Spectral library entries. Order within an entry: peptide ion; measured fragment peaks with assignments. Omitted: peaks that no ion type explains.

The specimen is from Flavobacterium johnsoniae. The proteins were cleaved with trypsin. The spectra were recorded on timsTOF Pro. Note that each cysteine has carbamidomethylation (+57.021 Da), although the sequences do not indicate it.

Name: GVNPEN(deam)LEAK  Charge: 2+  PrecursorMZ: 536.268
271.137:5% b3
341.146:3% NPE internal
347.191:3% y3
358.158:3% EN(deam)L internal
458.223:7% y8++
460.274:11% y4
527.754:3% parent-NH3++
575.306:9% y5
584.253:11% PEN(deam)LE internal
686.331:11% y6-H2O
704.345:15% y6
801.400:100% y7
915.440:12% y8
Confidence in the match: secure, 99%

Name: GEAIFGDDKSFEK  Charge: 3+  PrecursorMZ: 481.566
235.107:7% SF internal
258.108:6% b3
276.155:5% y2
320.123:6% FGD internal
510.261:12% y4
527.748:11% y9-H2O++
593.293:11% y10++
638.352:8% y5
753.381:6% y6
907.419:9% y8-H2O
925.424:48% y8
1072.496:100% y9
Confidence in the match: secure, 99%

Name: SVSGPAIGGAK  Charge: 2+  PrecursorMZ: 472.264
242.115:3% SGP internal
332.193:8% y4
339.200:2% GPAI internal
445.274:6% y5
463.756:3% parent-NH3++
516.316:4% y6
613.367:16% y7
670.386:23% y8
757.421:100% y9
Confidence in the match: secure, 99%